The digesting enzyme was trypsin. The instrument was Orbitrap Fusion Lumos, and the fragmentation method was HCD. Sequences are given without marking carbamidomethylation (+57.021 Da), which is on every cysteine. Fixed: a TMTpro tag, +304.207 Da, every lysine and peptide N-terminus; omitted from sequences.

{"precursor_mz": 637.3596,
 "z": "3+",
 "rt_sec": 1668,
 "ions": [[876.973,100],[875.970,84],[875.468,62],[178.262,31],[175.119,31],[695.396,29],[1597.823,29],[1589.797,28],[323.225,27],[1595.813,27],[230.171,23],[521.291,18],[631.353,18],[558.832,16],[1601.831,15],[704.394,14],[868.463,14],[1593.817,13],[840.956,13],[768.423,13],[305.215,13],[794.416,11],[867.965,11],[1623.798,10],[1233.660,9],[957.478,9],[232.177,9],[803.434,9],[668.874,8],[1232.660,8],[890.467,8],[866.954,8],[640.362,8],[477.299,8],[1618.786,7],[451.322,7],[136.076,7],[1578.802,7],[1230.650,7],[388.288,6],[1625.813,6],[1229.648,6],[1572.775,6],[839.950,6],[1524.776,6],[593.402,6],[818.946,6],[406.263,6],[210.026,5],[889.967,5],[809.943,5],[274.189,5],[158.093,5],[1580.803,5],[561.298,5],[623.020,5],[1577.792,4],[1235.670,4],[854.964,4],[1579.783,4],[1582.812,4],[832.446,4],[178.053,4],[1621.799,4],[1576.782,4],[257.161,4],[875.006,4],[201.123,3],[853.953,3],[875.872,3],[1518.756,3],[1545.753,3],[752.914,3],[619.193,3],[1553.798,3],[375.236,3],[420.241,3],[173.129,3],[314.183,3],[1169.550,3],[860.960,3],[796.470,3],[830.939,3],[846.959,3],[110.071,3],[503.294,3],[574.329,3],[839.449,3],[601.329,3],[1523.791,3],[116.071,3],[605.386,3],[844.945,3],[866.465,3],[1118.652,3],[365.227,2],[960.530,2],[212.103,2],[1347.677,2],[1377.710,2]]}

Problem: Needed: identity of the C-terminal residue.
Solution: Residue: arginine (R).

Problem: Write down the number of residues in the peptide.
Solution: The peptide has 11 residues.

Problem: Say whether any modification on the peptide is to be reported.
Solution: No.

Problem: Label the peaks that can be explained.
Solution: [(175.119, "y(1)"), (695.396, "y(9) 2+"), (521.291, "b(2)"), (631.353, "y(6)"), (558.832, "b(4) 2+"), (704.394, "b(7) 2+"), (768.423, "b(8) 2+"), (305.215, "whole tag"), (794.416, "y(7)"), (957.478, "y(8)"), (668.874, "b(6) 2+"), (640.362, "b(5) 2+"), (477.299, "b(3) 2+"), (136.076, "immonium Y"), (818.946, "b(9) 2+"), (406.263, "b(1)"), (809.943, "b(9)-H2O 2+"), (274.189, "y(2)"), (158.093, "y(1)-NH3"), (257.161, "y(2)-NH3"), (752.914, "y(10) 2+"), (375.236, "y(3)"), (503.294, "y(4)"), (574.329, "y(5)")]

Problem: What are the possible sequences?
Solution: TDKYYGAQTVR
Estimated probability: 99%